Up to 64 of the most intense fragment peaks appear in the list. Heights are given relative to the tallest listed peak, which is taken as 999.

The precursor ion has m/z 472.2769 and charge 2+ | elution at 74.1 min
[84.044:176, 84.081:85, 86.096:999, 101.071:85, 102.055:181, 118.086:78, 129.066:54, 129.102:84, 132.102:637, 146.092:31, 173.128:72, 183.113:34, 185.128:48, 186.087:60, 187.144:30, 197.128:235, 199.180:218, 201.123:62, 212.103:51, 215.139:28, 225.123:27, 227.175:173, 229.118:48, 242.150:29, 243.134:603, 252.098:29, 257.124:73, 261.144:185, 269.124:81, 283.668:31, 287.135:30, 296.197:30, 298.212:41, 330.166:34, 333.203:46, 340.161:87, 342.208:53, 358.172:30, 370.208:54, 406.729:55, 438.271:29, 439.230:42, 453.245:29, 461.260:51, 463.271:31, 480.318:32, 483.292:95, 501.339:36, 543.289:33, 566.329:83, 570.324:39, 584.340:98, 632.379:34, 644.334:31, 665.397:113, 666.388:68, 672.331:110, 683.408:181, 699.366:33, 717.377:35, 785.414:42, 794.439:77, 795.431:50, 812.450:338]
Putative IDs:
1. LLAGQTVEL, almost certain
PTMs: none
Chemical formula: C42H74N10O14
Intensity explained: 79%
Bonds covered: 6 of 8
From protein: Platelet-derived growth factor receptor-like protein (PDGFRL, Q15198)
Residues: 86-94
Taxon: Homo sapiens
Measured neutral mass: 942.539 Da
Stretches of unproven order: G4-Q5
Interpreted peaks:
- y1 +L, 132.102
- y2 +E, 261.144
- y4 +TV, 461.260
- y7 +AGQ, 717.377
- b2 +LL, 227.175
- b3 +A, 298.212
- b5 +GQ, 483.292
- b6 +T, 584.340
- b7 +V, 683.408
- b8 +E, 812.450
- y2-H2O, 243.134
- y7-H2O, 699.366
- b6-H2O, 566.329
- b7-H2O, 665.397
- b7-NH3, 666.388
- b8-H2O, 794.439
- b8-NH3, 795.431
- a2, 199.180
- p-H2O^2+, 463.271
- internal-AG, 129.066
- internal-TV-CO, 173.128
- internal-TV-H2O, 183.113
- internal-LA, 185.128
- internal-GQ, 186.087
- internal-TV, 201.123
- internal-VE, 229.118
- internal-LAG, 242.150
- internal-AGQ, 257.124
- internal-GQT-H2O, 269.124
- internal-GQT, 287.135
- internal-TVE, 330.166
- internal-AGQT, 358.172
- internal-LAGQ, 370.208
- immonium E-H2O, 84.044
- immonium L/I, 86.096
- immonium Q, 101.071
- immonium E, 102.055

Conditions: Organism of origin: Homo sapiens. Experimental condition: run type: fraction series; strain: SK-N-MC expressing HLA-A*02:01; material: cells; health: Ewing sarcoma; treatment: interferon gamma; dose: 100 IU/mL; time: 24 h; extract: HLA class I peptides (bb7.2 immunoprecipitation); fraction: 10. These peptides were analyzed without prior protease digestion. Recorded with HCD fragmentation (instrument: Orbitrap Fusion).